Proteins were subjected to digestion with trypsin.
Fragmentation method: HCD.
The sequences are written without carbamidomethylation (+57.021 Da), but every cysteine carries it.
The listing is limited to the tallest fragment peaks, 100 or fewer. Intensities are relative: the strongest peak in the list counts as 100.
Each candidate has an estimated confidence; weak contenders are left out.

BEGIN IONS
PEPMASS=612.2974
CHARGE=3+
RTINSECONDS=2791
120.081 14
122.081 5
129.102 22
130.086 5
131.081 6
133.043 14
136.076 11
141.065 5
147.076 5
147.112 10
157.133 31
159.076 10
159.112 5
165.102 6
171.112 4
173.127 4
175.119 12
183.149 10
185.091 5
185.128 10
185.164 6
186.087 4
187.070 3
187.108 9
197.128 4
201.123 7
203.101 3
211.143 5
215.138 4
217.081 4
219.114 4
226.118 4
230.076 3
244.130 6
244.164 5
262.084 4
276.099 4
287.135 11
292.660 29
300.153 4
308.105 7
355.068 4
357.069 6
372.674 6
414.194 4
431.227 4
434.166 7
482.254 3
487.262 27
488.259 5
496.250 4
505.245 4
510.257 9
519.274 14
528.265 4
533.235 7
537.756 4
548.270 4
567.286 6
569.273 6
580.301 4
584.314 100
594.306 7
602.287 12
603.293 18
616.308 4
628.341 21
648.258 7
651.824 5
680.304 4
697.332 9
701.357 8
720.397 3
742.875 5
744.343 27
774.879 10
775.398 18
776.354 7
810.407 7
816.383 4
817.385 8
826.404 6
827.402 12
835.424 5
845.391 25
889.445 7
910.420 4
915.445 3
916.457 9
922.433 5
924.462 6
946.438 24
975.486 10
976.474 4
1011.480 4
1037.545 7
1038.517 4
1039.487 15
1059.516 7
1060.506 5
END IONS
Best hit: TGQM[Oxidation]VDKITTCPPNTR
Confidence: very high
Modified residues: oxidation on M4 | Elemental formula: C74H127N23O27S2 | Theoretical neutral mass: 1833.8713 Da | Explained intensity: 47% | Bond coverage: 12 of 15 | Order not shown by the fragments: T1-G2, P13-T15
Peak annotations: a2 at 131.081, imm. C(cam) at 133.043, b2-H2O at 141.065, b2 at 159.076, y1 at 175.119, internal-TT-H2O at 185.091, internal-GQ at 186.087, internal-IT-H2O at 197.128, internal-TT at 203.101, internal-IT at 215.138, y4 2+ at 244.130, internal-TC at 262.084, internal-QM[Oxidation] at 276.099, b3 at 287.135, y5 2+ at 292.660, y6 2+ at 372.674, y7-H2O 2+ at 414.194, b4 at 434.166, y4 at 487.262, a5 at 505.245, b5 at 533.235, b10-NH3 2+ at 537.756, y5-NH3 at 567.286, y5 at 584.314, y10 2+ at 594.306, b6 at 648.258, y11 2+ at 651.824, y12 2+ at 701.357, y13-CH4SO 2+ at 742.875, y6 at 744.343, y13 2+ at 774.879, b7 at 776.354, y7 at 845.391, b8 at 889.445, y8 at 946.438, y9 at 1059.516